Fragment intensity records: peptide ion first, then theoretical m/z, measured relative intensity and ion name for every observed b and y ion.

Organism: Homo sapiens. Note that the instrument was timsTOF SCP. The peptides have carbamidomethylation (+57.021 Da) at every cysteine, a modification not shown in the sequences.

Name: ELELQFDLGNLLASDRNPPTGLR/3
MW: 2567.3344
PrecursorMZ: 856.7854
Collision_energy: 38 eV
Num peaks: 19
243.134 37 b2
372.177 100 b3
485.261 76 b4
543.325 20 y5
592.313 56 y11(2+)
613.319 30 b5
760.388 77 b6
762.418 30 y14(2+)
790.929 69 y15(2+)
847.471 60 y16(2+)
875.415 51 b7
904.984 36 y17(2+)
910.522 17 y8
978.518 44 y18(2+)
1013.516 16 b18(2+)
1042.548 59 y19(2+)
1045.520 28 b9
1099.090 69 y20(2+)
1163.611 46 y21(2+)

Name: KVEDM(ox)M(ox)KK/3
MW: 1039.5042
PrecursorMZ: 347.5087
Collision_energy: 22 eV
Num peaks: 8
275.208 100 y2
407.178 91 y6(2+)
422.243 74 y3
456.712 91 y7(2+)
472.240 92 b4
569.279 69 y4
684.305 40 y5
813.348 40 y6

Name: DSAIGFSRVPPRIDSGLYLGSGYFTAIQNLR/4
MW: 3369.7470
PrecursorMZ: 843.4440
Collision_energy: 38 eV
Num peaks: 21
387.187 35 b4
402.246 50 y3
481.775 58 y8(2+)
515.769 78 b10(2+)
530.305 42 y4
643.389 100 y5
714.426 42 y6
756.402 49 b14(2+)
815.473 90 y7
828.429 40 b16(2+)
884.971 87 b17(2+)
886.970 60 y16(2+)
933.479 28 b9
962.542 40 y8
966.502 45 b18(2+)
1051.555 25 b20(2+)
1123.582 46 b22(2+)
1125.605 36 y9
1205.114 40 b23(2+)
1278.648 38 b24(2+)
1326.680 22 y12

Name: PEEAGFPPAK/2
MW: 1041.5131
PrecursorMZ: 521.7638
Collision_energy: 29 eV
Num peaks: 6
315.203 54 y3
356.145 100 b3
412.255 74 y4
631.272 26 b6
687.382 8 y7
816.425 37 y8

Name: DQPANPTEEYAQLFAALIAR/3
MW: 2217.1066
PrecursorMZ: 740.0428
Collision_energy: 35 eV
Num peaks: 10
244.093 64 b2
359.240 28 y3
472.324 30 y4
526.226 43 b5
543.361 72 y5
614.398 100 y6
761.467 47 y7
874.551 47 y8
982.411 68 b9
1073.647 32 y10

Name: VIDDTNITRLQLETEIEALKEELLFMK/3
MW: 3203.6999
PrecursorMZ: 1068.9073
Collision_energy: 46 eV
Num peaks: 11
278.153 6 y2
425.222 72 y3
538.306 60 y4
635.344 98 b11(2+)
651.390 53 y5
756.407 64 b13(2+)
909.475 26 y7
1028.537 7 b9
1037.570 34 y8
1089.092 100 y18(2+)
1350.734 19 y11

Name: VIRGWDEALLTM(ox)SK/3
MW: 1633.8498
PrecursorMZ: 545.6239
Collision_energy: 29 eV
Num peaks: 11
234.145 54 y2
369.261 71 b3
482.228 54 y4
595.312 30 y5
708.396 100 y6
727.389 56 b6
768.398 44 y13(2+)
779.433 59 y7
856.431 19 b7
927.468 7 b8
1040.552 18 b9

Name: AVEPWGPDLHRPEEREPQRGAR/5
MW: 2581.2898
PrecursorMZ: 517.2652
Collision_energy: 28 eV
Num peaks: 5
549.792 100 y9(2+)
587.337 81 y5
684.390 26 y6
737.362 51 b7
998.487 79 b17(2+)

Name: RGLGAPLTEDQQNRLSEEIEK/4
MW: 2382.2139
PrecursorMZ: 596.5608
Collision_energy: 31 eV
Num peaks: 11
384.235 42 b4
389.239 52 y3
455.272 100 b5
518.282 45 y4
569.796 75 b11(2+)
623.325 38 y10(2+)
647.325 33 y5
665.409 45 b7
744.868 54 y12(2+)
766.457 55 b8
809.389 30 y13(2+)

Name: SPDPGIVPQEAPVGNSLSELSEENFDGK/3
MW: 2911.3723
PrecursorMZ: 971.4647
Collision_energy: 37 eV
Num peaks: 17
319.161 100 y3
355.161 86 y6(2+)
567.277 80 b6
580.273 61 y5
666.346 91 b7
709.315 84 y6
813.368 49 y15(2+)
838.358 58 y7
911.429 74 y17(2+)
925.390 85 y8
1011.469 81 y19(2+)
1020.500 63 b10
1038.474 52 y9
1091.537 78 b11
1167.516 37 y10
1254.548 56 y11
1367.633 61 y12

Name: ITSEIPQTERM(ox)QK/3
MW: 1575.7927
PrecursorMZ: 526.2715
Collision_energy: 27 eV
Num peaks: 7
517.258 100 y8(2+)
544.298 44 b5
573.800 96 y9(2+)
638.322 51 y10(2+)
681.838 71 y11(2+)
732.362 55 y12(2+)
936.457 69 y7

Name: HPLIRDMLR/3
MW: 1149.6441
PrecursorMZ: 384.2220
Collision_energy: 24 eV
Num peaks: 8
235.119 42 b2
402.231 62 y6(2+)
419.243 45 y3
432.231 19 b7(2+)
458.773 100 y7(2+)
461.287 20 b4
507.300 28 y8(2+)
534.270 28 y4

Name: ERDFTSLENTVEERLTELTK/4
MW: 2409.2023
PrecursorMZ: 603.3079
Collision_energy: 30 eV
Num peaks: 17
361.245 55 y3
368.667 74 b6(2+)
401.178 31 b3
430.764 69 y7(2+)
495.285 86 y8(2+)
548.246 50 b4
559.806 53 y9(2+)
609.340 69 y10(2+)
649.294 50 b5
659.864 39 y11(2+)
716.886 100 y12(2+)
736.326 60 b6
781.407 58 y13(2+)
837.949 59 y14(2+)
849.410 47 b7
881.465 50 y15(2+)
989.563 30 y8